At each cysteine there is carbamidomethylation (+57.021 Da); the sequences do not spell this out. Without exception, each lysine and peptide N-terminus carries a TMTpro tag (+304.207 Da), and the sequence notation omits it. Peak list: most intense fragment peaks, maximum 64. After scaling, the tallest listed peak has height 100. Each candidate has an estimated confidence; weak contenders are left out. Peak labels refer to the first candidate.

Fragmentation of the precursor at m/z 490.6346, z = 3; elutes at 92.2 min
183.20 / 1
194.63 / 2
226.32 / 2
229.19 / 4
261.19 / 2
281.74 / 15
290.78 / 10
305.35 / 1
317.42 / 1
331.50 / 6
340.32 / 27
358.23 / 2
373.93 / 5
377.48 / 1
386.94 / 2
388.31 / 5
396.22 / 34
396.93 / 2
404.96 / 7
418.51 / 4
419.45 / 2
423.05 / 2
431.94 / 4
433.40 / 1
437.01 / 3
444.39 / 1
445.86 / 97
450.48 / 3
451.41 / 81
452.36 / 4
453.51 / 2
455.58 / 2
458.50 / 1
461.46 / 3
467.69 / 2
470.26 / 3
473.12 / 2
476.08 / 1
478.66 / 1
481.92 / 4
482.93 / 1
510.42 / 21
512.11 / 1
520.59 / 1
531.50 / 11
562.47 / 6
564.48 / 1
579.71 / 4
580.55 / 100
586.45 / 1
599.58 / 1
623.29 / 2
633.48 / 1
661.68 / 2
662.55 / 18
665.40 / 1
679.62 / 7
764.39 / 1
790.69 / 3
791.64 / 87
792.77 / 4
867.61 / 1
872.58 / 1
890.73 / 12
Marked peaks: {"y2": 580.55, "b5++": 445.86, "b4": 791.64, "y1": 451.41, "b4++": 396.22, "y3++": 340.32, "b6++": 510.42, "b3": 662.55, "b5": 890.73, "b2": 531.50, "y2++": 290.78, "y4++": 404.96, "y3": 679.62, "y2-H2O": 562.47, "y1 isotope": 452.36, "b1": 418.51, "b4 isotope": 792.77, "b5-H2O++": 437.01, "y5-H2O++": 461.46}
Candidate: ILMEVEK
Match confidence: 99%
Other contenders: none found
Mods: only the fixed ones; Formula: C54[13C]14H118N10[15N]4O18S; Calculated monoisotopic mass: 1468.8820 Da; Precursor error: -0.0 ppm; Explained intensity: 83%; Bonds covered: 6 of 6; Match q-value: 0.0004; Source protein: Putative RNA-binding protein Luc7-like 1 (LUC7L, Q9NQ29); Protein positions: 155-161; Measured neutral mass: 1468.882 Da; Order not fixed by the main ion series: none

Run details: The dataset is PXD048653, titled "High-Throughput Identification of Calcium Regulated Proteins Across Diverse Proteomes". The sample material stems from Homo sapiens. Protease: trypsin. Instrument = Orbitrap Eclipse; fragmentation = CID. Fragments were measured at unit resolution, so match them within 0.5 m/z.